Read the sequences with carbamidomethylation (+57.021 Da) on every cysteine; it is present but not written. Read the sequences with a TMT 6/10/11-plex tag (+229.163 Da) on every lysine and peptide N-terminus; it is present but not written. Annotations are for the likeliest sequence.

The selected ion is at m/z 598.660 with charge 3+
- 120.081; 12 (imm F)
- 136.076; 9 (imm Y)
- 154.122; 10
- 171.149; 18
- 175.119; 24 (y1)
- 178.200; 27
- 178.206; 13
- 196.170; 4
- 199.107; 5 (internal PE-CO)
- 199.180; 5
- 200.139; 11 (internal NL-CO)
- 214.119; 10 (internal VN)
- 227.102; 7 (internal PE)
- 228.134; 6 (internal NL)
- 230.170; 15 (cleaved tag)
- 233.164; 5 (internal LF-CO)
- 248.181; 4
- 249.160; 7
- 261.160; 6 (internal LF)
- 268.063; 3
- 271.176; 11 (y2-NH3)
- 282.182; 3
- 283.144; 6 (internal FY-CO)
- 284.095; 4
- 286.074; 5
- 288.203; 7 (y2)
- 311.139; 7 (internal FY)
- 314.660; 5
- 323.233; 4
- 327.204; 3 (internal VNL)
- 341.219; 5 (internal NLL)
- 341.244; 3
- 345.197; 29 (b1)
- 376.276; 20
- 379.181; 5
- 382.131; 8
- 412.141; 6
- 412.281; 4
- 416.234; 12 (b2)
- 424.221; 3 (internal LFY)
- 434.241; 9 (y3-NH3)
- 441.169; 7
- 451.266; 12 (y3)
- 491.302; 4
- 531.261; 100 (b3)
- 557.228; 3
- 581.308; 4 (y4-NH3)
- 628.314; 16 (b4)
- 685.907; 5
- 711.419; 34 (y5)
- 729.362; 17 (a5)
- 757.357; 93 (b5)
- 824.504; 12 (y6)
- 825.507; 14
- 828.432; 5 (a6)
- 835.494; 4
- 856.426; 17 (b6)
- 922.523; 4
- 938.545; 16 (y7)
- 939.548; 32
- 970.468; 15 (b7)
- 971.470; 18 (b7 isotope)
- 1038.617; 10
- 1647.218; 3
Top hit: N(+0.98)ADPEVNLLFYLR
Confidence: very high
Chemical formula: C80[13C]4H129N18[15N]O24 | Monoisotopic mass: 1792.9562 Da | Bond coverage: 11 of 12 | From protein: Aldehyde oxidase 3 (Aox3, G3X982) | Protein positions: 23-35 | Organism: Mus musculus

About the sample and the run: The analysed material came from Mus musculus. Sample conditions: run type: fraction series; material: liver; genotype: Hlcs floxed; time: 24 h fasted; tmt mix: eGFP-injected control and iCre-injected Hlcs liver knockout; fraction: 2. Protease for the digest: trypsin. Instrument and fragmentation method: Orbitrap Fusion Lumos, HCD.